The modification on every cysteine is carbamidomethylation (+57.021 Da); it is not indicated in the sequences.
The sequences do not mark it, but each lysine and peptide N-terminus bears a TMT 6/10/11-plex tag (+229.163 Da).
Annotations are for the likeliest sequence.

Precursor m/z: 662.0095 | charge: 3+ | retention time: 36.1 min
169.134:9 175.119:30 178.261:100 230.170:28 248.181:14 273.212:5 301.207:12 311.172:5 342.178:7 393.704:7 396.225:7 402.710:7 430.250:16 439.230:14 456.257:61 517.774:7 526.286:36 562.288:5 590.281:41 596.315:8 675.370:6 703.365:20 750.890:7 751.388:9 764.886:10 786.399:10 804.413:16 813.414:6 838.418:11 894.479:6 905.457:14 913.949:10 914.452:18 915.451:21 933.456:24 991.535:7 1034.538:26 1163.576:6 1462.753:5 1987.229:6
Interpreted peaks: y4 = 456.26, b3 = 590.28, y9 2+ = 526.29, y1 = 175.12, tag ion = 230.17, y9-NH3 = 1034.54, b6 = 933.46, b6-H2O = 915.45, b4 = 703.37, b2 = 430.25, b5 = 804.41, b14 2+ = 905.46, y4-NH3 = 439.23, b1 = 301.21, y7-NH3 = 838.42, b5-H2O = 786.40, b11 2+ = 764.89, internal PVNRE = 596.32, y9-NH3 2+ = 517.77, y3-NH3 = 342.18, y10-NH3 = 1163.58, a4 = 675.37, b12 2+ = 813.41, a3 = 562.29, internal PVN = 311.17, a1 = 273.21
Candidate peptides:
1. AECLTEPVNREPPSR (prob. 99%)
Elemental formula: C80[13C]4H139N24[15N]O28S
Calculated monoisotopic mass: 1983.0047 Da
Precursor error: +1.0 ppm
Intensity explained: 68%
Cleavages seen: 9 of 14
Taxon: Cricetulus griseus
Observed mass: 1983.007 Da
Order taken from the database: P7-E11, P13-S14

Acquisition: The sample analysed here came from Cricetulus griseus. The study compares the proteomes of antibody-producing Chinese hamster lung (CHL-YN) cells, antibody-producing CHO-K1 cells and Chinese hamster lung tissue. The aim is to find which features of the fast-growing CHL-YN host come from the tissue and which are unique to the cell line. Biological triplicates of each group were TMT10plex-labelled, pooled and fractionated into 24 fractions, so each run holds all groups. Sample conditions: tmt channels: CHO-K1-IgG cells, CHL-YN-IgG cells, lung tissue (triplicates); fraction: 23. Cleavage enzyme: trypsin. Instrument used: Orbitrap Fusion Lumos. Fragmentation used: HCD.